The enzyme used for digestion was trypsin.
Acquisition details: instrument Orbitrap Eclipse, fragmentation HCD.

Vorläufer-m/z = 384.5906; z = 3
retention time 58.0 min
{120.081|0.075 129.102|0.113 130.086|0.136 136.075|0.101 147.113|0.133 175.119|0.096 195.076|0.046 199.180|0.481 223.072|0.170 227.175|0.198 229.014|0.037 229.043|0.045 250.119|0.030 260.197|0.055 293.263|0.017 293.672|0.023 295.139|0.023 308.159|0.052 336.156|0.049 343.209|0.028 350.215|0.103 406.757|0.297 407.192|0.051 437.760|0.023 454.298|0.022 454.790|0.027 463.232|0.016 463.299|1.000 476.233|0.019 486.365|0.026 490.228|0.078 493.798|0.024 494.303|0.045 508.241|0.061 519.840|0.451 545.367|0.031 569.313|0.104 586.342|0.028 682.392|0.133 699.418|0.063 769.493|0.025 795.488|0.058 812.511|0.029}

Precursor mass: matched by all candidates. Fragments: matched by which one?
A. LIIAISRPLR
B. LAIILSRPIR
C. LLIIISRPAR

C fits best.

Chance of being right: 99%
Fragment ions:
  175.119 y(1)
  199.180 a(2)
  227.175 b(2)
  293.672 y(5)^2+
  343.209 y(3)
  350.215 y(6)^2+
  406.757 y(7)^2+
  454.298 y(8)-18^2+
  454.790 y(8)-17^2+
  463.299 y(8)^2+
  519.840 y(9)^2+
  569.313 y(5)-17
  586.342 y(5)
  682.392 y(6)-17
  699.418 y(6)
  795.488 y(7)-17
  812.511 y(7)